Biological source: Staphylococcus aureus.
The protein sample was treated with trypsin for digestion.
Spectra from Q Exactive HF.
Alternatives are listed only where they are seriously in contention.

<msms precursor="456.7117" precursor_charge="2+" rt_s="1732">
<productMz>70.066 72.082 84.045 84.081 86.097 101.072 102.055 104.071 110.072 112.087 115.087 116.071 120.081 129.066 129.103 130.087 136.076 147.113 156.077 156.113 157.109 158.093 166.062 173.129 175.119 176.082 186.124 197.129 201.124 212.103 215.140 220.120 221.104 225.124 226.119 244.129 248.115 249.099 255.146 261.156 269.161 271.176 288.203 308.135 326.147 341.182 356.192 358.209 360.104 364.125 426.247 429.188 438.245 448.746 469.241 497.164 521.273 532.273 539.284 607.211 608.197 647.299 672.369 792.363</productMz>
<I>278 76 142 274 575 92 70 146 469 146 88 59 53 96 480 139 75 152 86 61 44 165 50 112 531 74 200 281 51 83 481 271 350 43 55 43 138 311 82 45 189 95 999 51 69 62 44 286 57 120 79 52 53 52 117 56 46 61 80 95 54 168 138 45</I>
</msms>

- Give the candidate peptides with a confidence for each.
  QHDEDIR
Estimated probability: 99%
Not ruled out: nothing close

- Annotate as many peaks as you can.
  imm. E-H2O	84.045
imm. L/I	86.097
a1+	101.072
imm. E	102.055
imm. H	110.072
imm. R-NH3	112.087
y1-H2O+	157.109
y1-NH3+	158.093
y1+	175.119
b2-H2O+	248.115
b2-NH3+	249.099
y2-NH3+	271.176
y2+	288.203
internal-DED	360.104
b3-NH3+	364.125
internal-HDED	497.164
y4+	532.273
b5-H2O+	607.211
b5-NH3+	608.197
y5+	647.299

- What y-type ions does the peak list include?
  y1, y2, y4 and y5.